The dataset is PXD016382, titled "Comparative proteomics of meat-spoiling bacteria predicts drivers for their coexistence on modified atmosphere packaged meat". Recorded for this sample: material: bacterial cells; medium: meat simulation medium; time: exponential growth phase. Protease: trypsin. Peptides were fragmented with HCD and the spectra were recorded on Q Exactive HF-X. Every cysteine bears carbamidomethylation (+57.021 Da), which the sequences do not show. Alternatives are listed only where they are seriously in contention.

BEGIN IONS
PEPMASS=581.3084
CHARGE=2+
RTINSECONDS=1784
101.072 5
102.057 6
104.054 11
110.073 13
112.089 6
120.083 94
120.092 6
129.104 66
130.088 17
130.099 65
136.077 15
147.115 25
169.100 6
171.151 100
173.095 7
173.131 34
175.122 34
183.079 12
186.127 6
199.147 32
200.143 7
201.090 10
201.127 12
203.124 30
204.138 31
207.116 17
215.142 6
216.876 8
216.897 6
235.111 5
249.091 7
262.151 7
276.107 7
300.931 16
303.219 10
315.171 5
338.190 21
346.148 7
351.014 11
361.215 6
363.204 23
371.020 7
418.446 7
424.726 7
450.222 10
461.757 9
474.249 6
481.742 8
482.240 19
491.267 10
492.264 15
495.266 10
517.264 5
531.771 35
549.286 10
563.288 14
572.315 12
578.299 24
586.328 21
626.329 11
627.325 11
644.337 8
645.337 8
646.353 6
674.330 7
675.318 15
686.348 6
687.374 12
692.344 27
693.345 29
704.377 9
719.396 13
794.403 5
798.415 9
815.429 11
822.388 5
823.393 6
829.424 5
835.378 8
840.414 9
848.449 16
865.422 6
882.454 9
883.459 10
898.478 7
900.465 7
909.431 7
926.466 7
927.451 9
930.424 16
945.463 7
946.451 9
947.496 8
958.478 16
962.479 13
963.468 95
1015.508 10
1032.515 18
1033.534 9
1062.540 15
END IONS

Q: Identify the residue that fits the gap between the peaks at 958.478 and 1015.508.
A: The peaks are 57.030 apart, matching glycine (G) with residue mass 57.021.

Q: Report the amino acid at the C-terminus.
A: Lysine, i.e. K.

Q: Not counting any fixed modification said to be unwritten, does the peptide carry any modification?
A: The answer is no.

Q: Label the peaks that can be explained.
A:
  147.115 y1
  204.138 y2
  719.396 y6
  424.726 y7++
  963.468 y8
  482.240 y8++
  1062.540 y9
  531.771 y9++
  199.147 b2
  958.478 b8
  1015.508 b9
  129.104 y1-H2O
  130.088 y1-NH3
  186.127 y2-H2O
  315.171 y3-H2O
  945.463 y8-H2O
  946.451 y8-NH3
  171.151 a2
  102.057 immonium E
  104.054 immonium M
  112.089 immonium R-NH3

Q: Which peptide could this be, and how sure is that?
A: VVDEMRVEGK 0.99
Apparently also in the isolation window: EAVKESPASFNSQTSR (3+), giving y1 175.122, b2 201.090, y3 363.204, y4 491.267, y5 578.299, b6 644.337, y6 692.344